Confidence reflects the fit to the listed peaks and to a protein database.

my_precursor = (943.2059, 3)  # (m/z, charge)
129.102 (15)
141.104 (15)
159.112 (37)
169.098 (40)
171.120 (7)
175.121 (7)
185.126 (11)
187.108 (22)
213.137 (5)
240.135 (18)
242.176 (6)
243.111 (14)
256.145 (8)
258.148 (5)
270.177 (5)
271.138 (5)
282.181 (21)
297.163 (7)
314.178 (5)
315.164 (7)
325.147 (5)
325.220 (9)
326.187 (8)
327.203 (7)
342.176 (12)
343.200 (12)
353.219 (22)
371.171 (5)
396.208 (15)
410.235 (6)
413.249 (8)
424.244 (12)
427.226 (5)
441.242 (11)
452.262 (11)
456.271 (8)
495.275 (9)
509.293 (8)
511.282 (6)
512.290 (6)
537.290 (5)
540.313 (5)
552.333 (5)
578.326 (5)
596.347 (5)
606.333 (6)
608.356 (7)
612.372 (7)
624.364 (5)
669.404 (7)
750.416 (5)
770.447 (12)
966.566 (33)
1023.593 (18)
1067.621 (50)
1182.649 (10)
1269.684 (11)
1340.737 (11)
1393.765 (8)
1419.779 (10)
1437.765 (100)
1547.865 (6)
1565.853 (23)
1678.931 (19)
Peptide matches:
* SVAPALAVGNAVVIKPASDTPVTGGVIPAR (high, 90%)
Modified residues: none
Theoretical neutral mass: 2826.5967 Da
Share of listed intensity explained: 62%
Backbone bonds with an ion: 14 of 29
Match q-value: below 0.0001
Protein's organism: Corynebacterium glutamicum
Order taken from the database: S1-V2, P4-V13, P21-V22, G25-A29
Labelled peaks: 159.112 = a2; 169.098 = b2-18; 175.121 = y1; 187.108 = b2; 240.135 = b3-18; 258.148 = b3; 271.138 = int. VGN; 282.181 = int. PAL; 315.164 = int. VTGG; 326.187 = y3-17; 327.203 = int. GGVI; 342.176 = int. AVGN; 353.219 = int. APAL; 612.372 = y6; 669.404 = y7; 770.447 = y8; 966.566 = y10; 1067.621 = y11; 1182.649 = y12; 1269.684 = y13; 1340.737 = y14; 1419.779 = y15-18; 1437.765 = y15; 1547.865 = y16-18; 1565.853 = y16; 1678.931 = y17

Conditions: This one is from Corynebacterium glutamicum ATCC 13032. Conditions of this sample: strain: ATCC 13032; genotype: wild type; material: cells; medium: glucose minimal medium; time: late exponential phase; treatment: regular iron; dose: 36 µM iron. Digested with trypsin. The instrument in this experiment was TripleTOF 6600.